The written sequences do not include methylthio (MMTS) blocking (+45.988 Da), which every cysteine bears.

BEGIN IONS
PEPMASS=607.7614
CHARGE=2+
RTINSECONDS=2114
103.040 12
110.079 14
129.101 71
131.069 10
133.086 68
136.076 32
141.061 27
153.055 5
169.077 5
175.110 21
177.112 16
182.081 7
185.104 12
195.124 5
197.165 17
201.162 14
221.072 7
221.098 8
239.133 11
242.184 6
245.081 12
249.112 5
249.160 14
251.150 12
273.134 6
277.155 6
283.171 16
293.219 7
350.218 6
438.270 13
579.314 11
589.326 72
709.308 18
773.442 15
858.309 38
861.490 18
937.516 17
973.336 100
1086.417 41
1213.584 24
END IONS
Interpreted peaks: y7 (709.308); y8 +C (858.309); y9 +D (973.336); y10 +I (1086.417); b2 +KI (242.184)
Candidates:
1. KIDCGSACVAR, 90%
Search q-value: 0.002
Neutral mass: 1213.508 Da
Residues the ladder does not order: G5-R11

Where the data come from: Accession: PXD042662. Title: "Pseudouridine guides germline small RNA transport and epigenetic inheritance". The sample derives from Arabidopsis thaliana. Anti-GFP magnetic bead co-IP from GFP-NHP2 or Col-0 tissue; in-solution trypsin digestion (TCEP, MMTS); Evosep One 88 min gradient on C18 column; Orbitrap Exploris 480, positive mode DDA, HCD. Protein cleavage by trypsin. The instrument used was Orbitrap Exploris 480.